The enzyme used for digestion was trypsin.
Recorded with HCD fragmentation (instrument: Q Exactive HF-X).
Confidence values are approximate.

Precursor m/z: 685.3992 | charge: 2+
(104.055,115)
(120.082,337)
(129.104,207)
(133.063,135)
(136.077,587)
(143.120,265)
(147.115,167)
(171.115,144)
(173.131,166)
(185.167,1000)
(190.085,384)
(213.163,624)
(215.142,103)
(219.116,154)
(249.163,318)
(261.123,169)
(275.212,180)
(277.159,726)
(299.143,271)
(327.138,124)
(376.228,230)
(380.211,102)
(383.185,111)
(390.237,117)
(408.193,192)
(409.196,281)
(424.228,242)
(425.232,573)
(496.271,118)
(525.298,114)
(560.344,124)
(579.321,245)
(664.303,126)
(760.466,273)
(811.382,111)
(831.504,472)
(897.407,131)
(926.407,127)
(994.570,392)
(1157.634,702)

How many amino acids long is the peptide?
Number of residues: 12.

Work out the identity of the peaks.
185.167 (a_2), 277.159 (internal IY), 1157.634 (y_10), 213.163 (b_2), 136.077 (imm Y), 831.504 (y_8), 994.570 (y_9), 249.163 (internal IY-CO), 760.466 (y_7), 299.143 (internal YY-CO), 143.120 (internal AV-CO), 579.321 (y_10++), 376.228 (b_3), 129.104 (y_1-H2O), 275.212 (y_2), 147.115 (y_1), 171.115 (internal AV), 327.138 (internal YY), 560.344 (y_5), 390.237 (y_3)

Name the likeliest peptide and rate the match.
VIYYASLAVDKK, probability 0.99

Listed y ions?
y1, y2, y3, y5, y7, y8, y9 and y10.

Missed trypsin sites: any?
1: after K11.